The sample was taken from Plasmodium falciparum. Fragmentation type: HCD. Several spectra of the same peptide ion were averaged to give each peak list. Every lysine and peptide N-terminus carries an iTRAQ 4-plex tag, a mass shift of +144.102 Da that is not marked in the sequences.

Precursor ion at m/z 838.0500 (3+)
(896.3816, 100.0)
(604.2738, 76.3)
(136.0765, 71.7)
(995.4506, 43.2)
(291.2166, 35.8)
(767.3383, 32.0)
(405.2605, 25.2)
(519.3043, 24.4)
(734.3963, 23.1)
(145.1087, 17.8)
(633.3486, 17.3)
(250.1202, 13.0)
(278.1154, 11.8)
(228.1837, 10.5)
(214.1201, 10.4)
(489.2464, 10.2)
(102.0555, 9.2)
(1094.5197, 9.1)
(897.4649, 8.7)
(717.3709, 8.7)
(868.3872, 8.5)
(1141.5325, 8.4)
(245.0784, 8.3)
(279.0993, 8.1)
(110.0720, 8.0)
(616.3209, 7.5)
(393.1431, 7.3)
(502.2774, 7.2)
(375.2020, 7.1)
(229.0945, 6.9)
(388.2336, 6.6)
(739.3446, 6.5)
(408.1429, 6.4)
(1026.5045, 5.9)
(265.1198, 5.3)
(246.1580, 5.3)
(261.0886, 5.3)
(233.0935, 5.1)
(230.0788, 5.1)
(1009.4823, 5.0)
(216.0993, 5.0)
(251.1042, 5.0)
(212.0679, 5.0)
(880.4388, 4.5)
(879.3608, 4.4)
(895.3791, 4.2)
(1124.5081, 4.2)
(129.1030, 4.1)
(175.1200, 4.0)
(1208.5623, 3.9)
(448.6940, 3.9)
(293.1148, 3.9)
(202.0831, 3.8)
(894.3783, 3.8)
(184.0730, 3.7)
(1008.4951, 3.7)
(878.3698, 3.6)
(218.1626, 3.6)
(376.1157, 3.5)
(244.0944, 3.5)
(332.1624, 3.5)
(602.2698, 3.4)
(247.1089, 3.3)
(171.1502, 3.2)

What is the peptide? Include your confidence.
TENDYEVVNYDEYTNNNK [0.99]

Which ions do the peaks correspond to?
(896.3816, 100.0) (b6)
(604.2738, 76.3) (b4)
(136.0765, 71.7) (Imm-Y)
(995.4506, 43.2) (b7)
(291.2166, 35.8) (y1)
(767.3383, 32.0) (b5)
(405.2605, 25.2) (y2)
(519.3043, 24.4) (y3)
(734.3963, 23.1) (y5)
(145.1087, 17.8) (tag ion)
(633.3486, 17.3) (y4)
(250.1202, 13.0) (int(NY-CO))
(278.1154, 11.8) (int(NY))
(228.1837, 10.5) (?)
(214.1201, 10.4) (int(VN))
(489.2464, 10.2) (b3)
(102.0555, 9.2) (Imm-E)
(1094.5197, 9.1) (b8)
(897.4649, 8.7) (y6)
(717.3709, 8.7) (y5-NH3)
(868.3872, 8.5) (a6)
(1141.5325, 8.4) (y8)
(245.0784, 8.3) (int(DE))
(279.0993, 8.1) (int(DY))
(110.0720, 8.0) (?)
(616.3209, 7.5) (y4-NH3)
(393.1431, 7.3) (int(NDY))
(502.2774, 7.2) (y3-NH3)
(375.2020, 7.1) (b2)
(229.0945, 6.9) (int(NN))
(388.2336, 6.6) (y2-NH3)
(739.3446, 6.5) (a5)
(408.1429, 6.4) (int(DYE))
(1026.5045, 5.9) (y7)
(265.1198, 5.3) (int(YT))
(246.1580, 5.3) (b1)
(261.0886, 5.3) (?)
(233.0935, 5.1) (?)
(230.0788, 5.1) (int(ND))
(1009.4823, 5.0) (y7-NH3)
(216.0993, 5.0) (int(TN))
(251.1042, 5.0) (int(DY-CO))
(212.0679, 5.0) (?)
(880.4388, 4.5) (y6-NH3)
(879.3608, 4.4) (b6-NH3)
(895.3791, 4.2) (?)
(1124.5081, 4.2) (y8-NH3)
(129.1030, 4.1) (?)
(175.1200, 4.0) (?)
(1208.5623, 3.9) (b9)
(448.6940, 3.9) (?)
(293.1148, 3.9) (int(YE))
(202.0831, 3.8) (int(ND-CO))
(894.3783, 3.8) (?)
(184.0730, 3.7) (?)
(1008.4951, 3.7) (y7-H2O)
(878.3698, 3.6) (b6-H2O)
(218.1626, 3.6) (a1)
(376.1157, 3.5) (?)
(244.0944, 3.5) (int(EN))
(332.1624, 3.5) (?)
(602.2698, 3.4) (?)
(247.1089, 3.3) (int(YT-H2O))
(171.1502, 3.2) (?)

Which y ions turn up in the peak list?
y1, y2, y3, y4, y5, y6, y7 and y8.

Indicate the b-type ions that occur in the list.
b1, b2, b3, b4, b5, b6, b7, b8 and b9.